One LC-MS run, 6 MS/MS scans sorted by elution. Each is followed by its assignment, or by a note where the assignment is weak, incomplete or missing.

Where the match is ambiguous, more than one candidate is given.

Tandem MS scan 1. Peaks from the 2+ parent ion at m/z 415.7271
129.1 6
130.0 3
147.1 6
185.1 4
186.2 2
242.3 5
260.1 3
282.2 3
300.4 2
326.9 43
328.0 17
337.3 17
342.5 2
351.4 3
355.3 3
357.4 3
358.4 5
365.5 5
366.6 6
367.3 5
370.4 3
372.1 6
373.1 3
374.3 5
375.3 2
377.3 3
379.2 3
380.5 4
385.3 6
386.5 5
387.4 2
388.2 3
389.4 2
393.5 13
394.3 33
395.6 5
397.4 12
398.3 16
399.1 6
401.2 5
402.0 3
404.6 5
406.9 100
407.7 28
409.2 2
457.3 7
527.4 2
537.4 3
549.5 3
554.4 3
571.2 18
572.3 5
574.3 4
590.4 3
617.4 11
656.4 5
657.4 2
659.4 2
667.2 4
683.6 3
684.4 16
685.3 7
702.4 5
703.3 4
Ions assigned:
y1+: 147.1
y2+: 260.1
y3+: 374.3
y5+: 574.3
b4+: 457.3
b5+: 571.2
b6+: 684.4
precursor-H2O++: 406.9
b5+ isotope: 572.3
b6+ isotope: 685.3
Peptide: (+43.01)-GRAENLK
Match probability: 0.75
Other possibilities: -

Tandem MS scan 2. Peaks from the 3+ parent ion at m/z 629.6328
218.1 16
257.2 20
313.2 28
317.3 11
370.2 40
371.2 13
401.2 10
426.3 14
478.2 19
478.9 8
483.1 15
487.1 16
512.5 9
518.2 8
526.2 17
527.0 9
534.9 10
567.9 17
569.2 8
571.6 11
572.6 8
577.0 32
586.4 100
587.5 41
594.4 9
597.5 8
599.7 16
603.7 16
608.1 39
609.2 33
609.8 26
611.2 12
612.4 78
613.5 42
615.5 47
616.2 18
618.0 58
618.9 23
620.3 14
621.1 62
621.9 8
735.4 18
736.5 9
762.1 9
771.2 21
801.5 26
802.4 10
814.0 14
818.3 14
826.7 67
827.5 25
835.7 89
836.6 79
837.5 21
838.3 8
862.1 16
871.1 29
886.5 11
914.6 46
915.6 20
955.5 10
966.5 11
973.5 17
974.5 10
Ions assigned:
y2+: 218.1
y6+: 735.4
y8+: 973.5
b6+: 801.5
b7+: 914.6
b8++: 526.2
b9++: 577.0
b12++: 771.2
b13++: 835.7
b14++: 871.1
b3-H2O+: 426.3
b12-H2O++: 762.1
b13-H2O++: 826.7
b14-H2O++: 862.1
b6++ or y10+++: 401.2
y6+ isotope: 736.5
b6+ isotope: 802.4
b7+ isotope: 915.6
y8+ isotope: 974.5
Peptide: (+43.01)-LMRENNLHTVC(+57.02)EEAK
Match probability: 0.75
Other possibilities: -

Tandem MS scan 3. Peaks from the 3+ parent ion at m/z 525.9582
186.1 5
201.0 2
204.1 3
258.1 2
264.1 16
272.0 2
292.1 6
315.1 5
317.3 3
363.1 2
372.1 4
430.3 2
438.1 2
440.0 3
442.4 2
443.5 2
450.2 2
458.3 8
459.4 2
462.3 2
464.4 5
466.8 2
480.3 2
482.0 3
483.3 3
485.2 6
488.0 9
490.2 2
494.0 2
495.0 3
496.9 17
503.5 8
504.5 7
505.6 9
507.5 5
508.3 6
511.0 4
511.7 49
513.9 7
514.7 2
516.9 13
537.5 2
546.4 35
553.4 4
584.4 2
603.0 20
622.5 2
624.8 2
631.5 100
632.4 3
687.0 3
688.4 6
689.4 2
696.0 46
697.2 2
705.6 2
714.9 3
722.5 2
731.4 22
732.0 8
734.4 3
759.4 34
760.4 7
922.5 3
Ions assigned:
y8++: 496.9
y9++: 546.4
y10++: 603.0
y11++: 631.5
y12++: 696.0
y13++: 731.4
b2+: 186.1
b3+: 315.1
b4+: 372.1
b5+: 485.2
b6+: 584.4
y12-H2O+++: 458.3
y13+++ or y8-H2O++: 488.0
Peptide: (+43.01)-AAEGIVPEHVLNRK
Match probability: 0.85
Other possibilities: -

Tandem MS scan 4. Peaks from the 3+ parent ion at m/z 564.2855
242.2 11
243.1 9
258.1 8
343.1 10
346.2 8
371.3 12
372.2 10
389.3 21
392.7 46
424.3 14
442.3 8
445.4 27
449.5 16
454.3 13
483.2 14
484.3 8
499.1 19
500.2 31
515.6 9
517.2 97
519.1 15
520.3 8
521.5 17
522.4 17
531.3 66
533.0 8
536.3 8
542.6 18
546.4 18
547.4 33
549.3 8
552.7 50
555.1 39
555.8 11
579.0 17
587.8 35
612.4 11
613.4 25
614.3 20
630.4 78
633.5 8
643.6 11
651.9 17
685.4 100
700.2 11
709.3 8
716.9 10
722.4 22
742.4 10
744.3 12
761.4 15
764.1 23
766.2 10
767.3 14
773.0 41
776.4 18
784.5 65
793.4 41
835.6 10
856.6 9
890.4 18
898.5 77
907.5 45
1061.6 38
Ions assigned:
y3+: 389.3
y4+: 517.2
y5+: 630.4
y6+: 793.4
y7+: 907.5
b2+: 242.2
b4+: 442.3
b7+: 685.4
b8+: 784.5
b8++: 392.7
b9+: 898.5
b10+: 1061.6
b10++: 531.3
b11++: 587.8
b12++: 651.9
b14++: 773.0
y2-NH3+: 258.1
y4-NH3+: 500.2
y5-H2O+: 612.4
y6-NH3+: 776.4
y7-NH3+: 890.4
b10-H2O++: 522.4
b11-H2O++: 579.0
b3+ or b7++: 343.1
Peptide: (+57.02)-IATVGDAVNYIQNQQ
Match probability: 0.60
Other possibilities: -

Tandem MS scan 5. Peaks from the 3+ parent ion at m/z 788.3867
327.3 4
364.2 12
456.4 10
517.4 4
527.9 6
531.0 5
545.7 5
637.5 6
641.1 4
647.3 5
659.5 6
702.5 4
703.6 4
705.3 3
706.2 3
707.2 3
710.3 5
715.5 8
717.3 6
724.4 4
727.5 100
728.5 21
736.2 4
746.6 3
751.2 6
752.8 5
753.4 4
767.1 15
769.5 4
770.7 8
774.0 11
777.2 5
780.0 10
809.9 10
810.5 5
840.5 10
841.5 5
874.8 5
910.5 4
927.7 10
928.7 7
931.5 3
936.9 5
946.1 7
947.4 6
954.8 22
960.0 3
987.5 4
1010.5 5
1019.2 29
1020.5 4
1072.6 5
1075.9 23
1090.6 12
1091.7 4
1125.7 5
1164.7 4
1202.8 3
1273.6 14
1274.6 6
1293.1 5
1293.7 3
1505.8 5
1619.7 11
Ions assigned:
y4+: 517.4
y6+: 727.5
y6++: 364.2
y7+: 840.5
y8+: 927.7
y9+: 1090.6
y11++: 659.5
y16++: 954.8
y17++: 1019.2
y18++: 1075.9
b3+: 327.3
b4+: 456.4
b8+: 931.5
b11+: 1273.6
b11++: 637.5
y8-NH3+: 910.5
y9-H2O+: 1072.6
b13-H2O++: 753.4
b14-NH3+: 1619.7
y14++ or b14-H2O++: 809.9
y6+ isotope: 728.5
y7+ isotope: 841.5
y8+ isotope: 928.7
y9+ isotope: 1091.7
b11+ isotope: 1274.6
Peptide: (+43.01)-AVIEC(+57.02)EDADNLYSIPLELQK
Match probability: 0.80
Other possibilities: -

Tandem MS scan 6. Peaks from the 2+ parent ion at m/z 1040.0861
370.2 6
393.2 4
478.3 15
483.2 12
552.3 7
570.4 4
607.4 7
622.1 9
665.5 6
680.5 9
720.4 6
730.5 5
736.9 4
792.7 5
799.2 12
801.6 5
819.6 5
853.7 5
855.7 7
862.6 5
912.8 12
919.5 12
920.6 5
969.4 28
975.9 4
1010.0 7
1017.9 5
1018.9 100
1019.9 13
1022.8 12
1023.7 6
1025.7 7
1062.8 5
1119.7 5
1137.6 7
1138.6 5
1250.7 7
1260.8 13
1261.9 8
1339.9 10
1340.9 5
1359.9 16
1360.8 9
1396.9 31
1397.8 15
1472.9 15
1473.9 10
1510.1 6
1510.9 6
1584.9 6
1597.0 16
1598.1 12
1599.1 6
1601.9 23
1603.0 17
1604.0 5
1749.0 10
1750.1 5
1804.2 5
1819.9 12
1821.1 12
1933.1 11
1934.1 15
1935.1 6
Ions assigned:
y4+: 478.3
y5+: 607.4
y6+: 720.4
y7+: 819.6
y9+: 1062.8
y12+: 1339.9
y13+: 1396.9
y14+: 1510.1
y15+: 1597.0
y15++: 799.2
y16++: 855.7
y17++: 912.8
y18++: 969.4
b3+: 370.2
b4+: 483.2
b5+: 570.4
b12+: 1260.8
b13+: 1359.9
b13++: 680.5
b14+: 1472.9
b15+: 1601.9
b16+: 1749.0
b17+: 1819.9
b18+: 1933.1
y7-H2O+: 801.6
b5-H2O+: 552.3
b6-H2O+: 665.5
b12-H2O++: 622.1
b15-NH3+: 1584.9
b12+ isotope: 1261.9
y12+ isotope: 1340.9
b13+ isotope: 1360.8
y13+ isotope: 1397.8
b14+ isotope: 1473.9
y14+ isotope: 1510.9
y15+ isotope: 1598.1
b15+ isotope: 1603.0
b16+ isotope: 1750.1
b17+ isotope: 1821.1
b18+ isotope: 1934.1
Peptide: (+43.01)-VINLSLGGGYSRVLEFALK
Match probability: 0.90
Other possibilities: -

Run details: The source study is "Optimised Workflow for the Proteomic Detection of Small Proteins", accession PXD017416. Biological source: Bacillus subtilis subsp. subtilis str. 168. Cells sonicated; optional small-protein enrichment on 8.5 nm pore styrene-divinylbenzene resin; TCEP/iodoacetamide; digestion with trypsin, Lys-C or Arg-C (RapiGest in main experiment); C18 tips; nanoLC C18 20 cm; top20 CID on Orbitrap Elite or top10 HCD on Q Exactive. Experimental condition: strain: 168 trp+; material: cells; extract: Lys-C digest; method: LTQ Orbitrap Elite, CID. Proteolytic enzyme: trypsin. Spectra were acquired by CID fragmentation. Fragment m/z values are accurate only to about 0.5.